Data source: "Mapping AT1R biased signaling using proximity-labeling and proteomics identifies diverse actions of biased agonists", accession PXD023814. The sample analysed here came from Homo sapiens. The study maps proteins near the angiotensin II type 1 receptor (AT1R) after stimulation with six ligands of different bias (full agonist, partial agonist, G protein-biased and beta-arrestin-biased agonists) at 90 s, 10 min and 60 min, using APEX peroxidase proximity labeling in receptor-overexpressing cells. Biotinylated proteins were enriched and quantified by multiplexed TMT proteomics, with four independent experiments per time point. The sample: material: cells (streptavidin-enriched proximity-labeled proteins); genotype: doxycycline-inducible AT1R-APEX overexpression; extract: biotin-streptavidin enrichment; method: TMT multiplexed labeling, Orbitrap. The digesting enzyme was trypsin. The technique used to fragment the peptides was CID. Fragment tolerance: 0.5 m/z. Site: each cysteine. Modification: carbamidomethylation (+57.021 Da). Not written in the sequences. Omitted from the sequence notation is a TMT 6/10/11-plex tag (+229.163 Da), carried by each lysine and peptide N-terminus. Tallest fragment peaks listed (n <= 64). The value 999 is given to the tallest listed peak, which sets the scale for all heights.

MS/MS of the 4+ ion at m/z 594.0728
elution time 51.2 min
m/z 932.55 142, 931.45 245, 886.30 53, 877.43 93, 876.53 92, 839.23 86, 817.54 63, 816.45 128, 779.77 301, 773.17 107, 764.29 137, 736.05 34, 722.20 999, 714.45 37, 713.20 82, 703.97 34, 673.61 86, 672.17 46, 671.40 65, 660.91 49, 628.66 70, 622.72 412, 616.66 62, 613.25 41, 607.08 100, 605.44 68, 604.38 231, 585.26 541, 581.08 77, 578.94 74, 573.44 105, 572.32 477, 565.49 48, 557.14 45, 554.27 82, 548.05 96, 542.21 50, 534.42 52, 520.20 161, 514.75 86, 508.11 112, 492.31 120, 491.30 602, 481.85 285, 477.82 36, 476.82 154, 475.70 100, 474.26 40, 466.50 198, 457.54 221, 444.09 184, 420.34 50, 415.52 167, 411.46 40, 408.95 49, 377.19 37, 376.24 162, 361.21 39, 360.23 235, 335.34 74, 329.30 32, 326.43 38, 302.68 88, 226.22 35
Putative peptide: VVGSPFDPTTEQGPQIDK (high, 99%)
Modified residues: only the fixed ones; Elemental formula: C100[13C]8H171N23[15N]2O34; Calculated mass: 2372.2629 Da; Precursor mass error: -0.4 ppm; Bonds covered: 10 of 17; Taxon: Homo sapiens; Neutral mass: 2372.262 Da; Residues whose order the peaks leave open: V2-S4, P5-F6, T10-G13, P14-Q15
Peak assignments:
ion	m/z
y3²⁺	302.68
b1	329.30
y1	376.24
y1 isotope	377.19
y2-NH3	474.26
y2	491.30
y2 isotope	492.31
b4-H2O	554.27
b4	572.32
b4 isotope	573.44
y3	604.38
y3 isotope	605.44
y9²⁺	622.72
b11-H2O²⁺	671.40
y10²⁺	673.61
y11²⁺	722.20
b13²⁺	773.17
y12²⁺	779.77
b6	816.45
b6 isotope	817.54
b15-H2O²⁺	876.53
b7	931.45
b7 isotope	932.55